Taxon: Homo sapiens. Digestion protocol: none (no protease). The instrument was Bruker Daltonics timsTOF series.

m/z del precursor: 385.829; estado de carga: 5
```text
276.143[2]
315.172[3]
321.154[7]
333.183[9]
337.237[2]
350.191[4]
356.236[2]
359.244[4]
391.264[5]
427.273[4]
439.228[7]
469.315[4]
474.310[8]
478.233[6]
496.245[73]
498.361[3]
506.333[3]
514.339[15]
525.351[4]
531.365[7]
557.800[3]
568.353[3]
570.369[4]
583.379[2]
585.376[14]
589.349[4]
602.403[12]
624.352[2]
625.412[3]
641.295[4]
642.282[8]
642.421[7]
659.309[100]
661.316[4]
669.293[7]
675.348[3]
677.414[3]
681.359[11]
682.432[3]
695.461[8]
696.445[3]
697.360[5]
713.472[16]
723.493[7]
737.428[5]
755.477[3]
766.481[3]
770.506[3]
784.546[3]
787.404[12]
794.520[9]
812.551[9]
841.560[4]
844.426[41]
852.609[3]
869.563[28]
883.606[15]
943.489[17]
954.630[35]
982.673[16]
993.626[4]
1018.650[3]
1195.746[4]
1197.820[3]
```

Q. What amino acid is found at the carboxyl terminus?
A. Tyrosine (Y)

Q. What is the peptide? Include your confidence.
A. AKRTKKVGIVGKYGTRY
Certainty: firm, 99%

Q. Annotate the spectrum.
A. 315.172 -> y8+++ | 321.154 -> y2-NH3 | 356.236 -> b3 | 439.228 -> y3 | 478.233 -> y4-H2O | 496.245 -> y4 | 514.339 -> int KRTK | 568.353 -> b5-NH3 | 585.376 -> b5 | 625.412 -> b12-NH3++ | 641.295 -> y5-H2O | 642.282 -> y5-NH3 | 659.309 -> y5 | 695.461 -> b6-H2O | 696.445 -> b6-NH3 | 713.472 -> b6 | 784.546 -> a7 | 787.404 -> y6 | 794.520 -> b7-H2O | 812.551 -> b7 | 841.560 -> a8 | 844.426 -> y7 | 869.563 -> b8 | 943.489 -> y8 | 982.673 -> b9

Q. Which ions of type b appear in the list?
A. b3, b5, b6, b7, b8 and b9.

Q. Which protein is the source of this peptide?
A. Large ribosomal subunit protein eL43 (RPL37A, P61513), residues 2 to 18.

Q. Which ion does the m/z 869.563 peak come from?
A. The m/z 869.563 peak is b8, meaning the first 8 residues (AKRTKKVG), charge 1+.